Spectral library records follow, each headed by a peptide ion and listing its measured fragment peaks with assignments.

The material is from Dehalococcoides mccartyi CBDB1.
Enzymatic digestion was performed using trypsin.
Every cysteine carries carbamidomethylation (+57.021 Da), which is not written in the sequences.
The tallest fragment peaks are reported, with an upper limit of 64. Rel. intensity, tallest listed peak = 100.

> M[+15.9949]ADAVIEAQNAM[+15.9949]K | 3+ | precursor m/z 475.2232
129.103 16 y1-H2O
130.086 8 y1-NH3
136.076 83
147.044 6
147.113 14 y1
171.113 6
173.092 6
173.457 7
175.119 7
178.053 6
181.097 28
195.088 12
210.025 6
215.139 8
216.098 16
219.080 9 b2
221.067 8
238.093 12
243.133 7
266.088 16
275.103 13
292.129 34
294.148 10 y2
300.155 7
334.106 12 b3
342.705 6
365.185 12 y3
384.722 7
394.012 17
405.144 42 b4
431.262 34
439.747 10
440.215 8 b5-CH4SO
443.682 36
445.196 7
452.736 14
458.233 9
466.237 8
466.672 7
466.741 8
467.248 6
479.227 20 y4
504.213 59 b5
512.284 6
526.260 6
544.347 14
553.296 7 b6-CH4SO
590.263 10 y5-NH3
607.289 14 y5
614.326 21 y6-CH4SO
617.297 18 b6
621.313 18
641.364 9
650.331 22
658.389 100
678.326 38 y6
684.406 60
734.394 23
743.371 13 y7-CH4SO
769.422 37
786.446 21
789.356 9 y7-H2O
807.368 30 y7
836.397 26
Estimated confidence: 0.99

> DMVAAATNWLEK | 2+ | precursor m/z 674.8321
143.118 9 int VA-CO
149.465 5
171.076 15
171.112 6 int VA
198.765 5
210.025 15
219.080 71 a2
225.828 5
247.075 67 b2
274.203 5
317.945 5
341.987 4
346.143 48 b3
346.989 5
357.980 5
362.181 5
371.618 4
388.140 5
389.146 5
394.640 5
396.306 5
397.057 5
401.184 5
417.181 11 b4
426.860 5
438.269 5
457.743 7 y8-H2O++
467.875 5
488.220 6 b5
491.270 5
491.774 6
494.481 5
499.220 8
501.185 5
513.350 9
541.421 5
559.254 5 b6
575.321 10 y4
578.262 5
583.123 5
619.348 5
624.869 5
642.385 5
689.363 7 y5
715.410 14
730.641 5
790.413 25 y6
814.482 5
815.465 5
821.499 4
861.448 53 y7
901.513 8
922.972 5
932.486 75 y8
968.490 5
985.490 5
988.544 11
1003.522 100 y9
1010.242 5
1011.085 5
1017.473 4
1102.589 27 y10
1131.325 5
1243.250 5
Estimated confidence: 0.99